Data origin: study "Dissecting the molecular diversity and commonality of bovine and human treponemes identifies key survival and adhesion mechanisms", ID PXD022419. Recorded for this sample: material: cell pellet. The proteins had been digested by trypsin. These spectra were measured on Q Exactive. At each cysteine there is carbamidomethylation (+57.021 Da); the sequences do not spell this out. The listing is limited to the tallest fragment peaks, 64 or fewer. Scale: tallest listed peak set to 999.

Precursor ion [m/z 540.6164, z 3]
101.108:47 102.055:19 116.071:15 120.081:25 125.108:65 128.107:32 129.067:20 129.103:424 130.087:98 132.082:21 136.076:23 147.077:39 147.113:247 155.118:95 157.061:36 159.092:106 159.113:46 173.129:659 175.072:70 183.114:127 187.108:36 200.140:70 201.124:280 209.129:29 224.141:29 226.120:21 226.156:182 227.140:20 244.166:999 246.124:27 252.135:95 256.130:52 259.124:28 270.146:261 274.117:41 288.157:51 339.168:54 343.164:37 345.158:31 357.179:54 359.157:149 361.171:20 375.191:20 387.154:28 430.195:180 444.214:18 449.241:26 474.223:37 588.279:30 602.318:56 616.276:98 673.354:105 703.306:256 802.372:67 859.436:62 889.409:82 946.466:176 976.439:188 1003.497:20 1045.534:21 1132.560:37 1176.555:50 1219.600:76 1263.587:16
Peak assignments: y1 +K = 147.113, y2 +P = 244.166, y4 +DD = 474.223, y5 +K = 602.318, y6 +A = 673.354, y7 +W = 859.436, y8 +S = 946.466, y9 +V = 1045.534, y10 +S = 1132.560, y11 +S = 1219.600, b2 +LS = 201.124, b3 +S = 288.157, y1-H2O = 129.103, y1-NH3 = 130.087, y2-H2O = 226.156, y2-NH3 = 227.140, b2-H2O = 183.114, b3-H2O = 270.146, a2 = 173.129, SS-CO internal = 147.077, SS-H2O internal = 157.061, SV-CO internal = 159.113, SS internal = 175.072, SV internal = 187.108, AK internal = 200.140, SWA internal = 345.158, KDD internal = 359.157, SSVS internal = 361.171, SSLS internal = 375.191, AKDD internal = 430.195, imm K = 101.108, imm W = 159.092
Peptide candidates: {"LSSLSSVSWAKDDPK": "very high, 99%"}
Theoretical neutral mass: 1618.8203 Da; Precursor error: +4.4 ppm; Matched intensity: 74%; Bond coverage: 12 of 14; From protein: NAD nucleotidase (nadN, A0AAE6ISJ6); Residues the ladder does not order: L1-S2